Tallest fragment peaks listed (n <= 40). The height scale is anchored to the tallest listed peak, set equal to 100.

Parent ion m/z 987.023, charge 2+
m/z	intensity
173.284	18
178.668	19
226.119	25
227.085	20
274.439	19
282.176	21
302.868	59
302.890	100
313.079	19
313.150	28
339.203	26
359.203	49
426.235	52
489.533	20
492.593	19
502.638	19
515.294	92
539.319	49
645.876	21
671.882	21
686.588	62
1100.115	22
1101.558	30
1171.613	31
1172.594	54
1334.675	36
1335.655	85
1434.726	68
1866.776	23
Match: SPQLLVYAATN(deam)LADGVPSR
Conf.: 80%
Neutral mass: 1972.031 Da
Peak identities: 359.203: y3 | 515.294: y5 | 1101.558: y11 | 1172.594: y12 | 1335.655: y13 | 1434.726: y14 | 313.150: b3 | 426.235: b4 | 539.319: b5 | 226.119: internal PQ | 339.203: internal PQL

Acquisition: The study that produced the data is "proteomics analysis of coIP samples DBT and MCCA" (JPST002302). The sample comes from Mus musculus. Co-immunoprecipitation proteomics from mouse hearts to examine interaction partners of BCKDH complex component DBT and of MCCA in wild type versus mitolnc-deficient mice. Specific antibody pull-downs are compared with IgG control pull-downs, with three biological replicates per group, each analysed as several runs. Sample details: treatment: IgG control pull-down. Digested with trypsin. MS instrument: Q Exactive | fragmentation: HCD.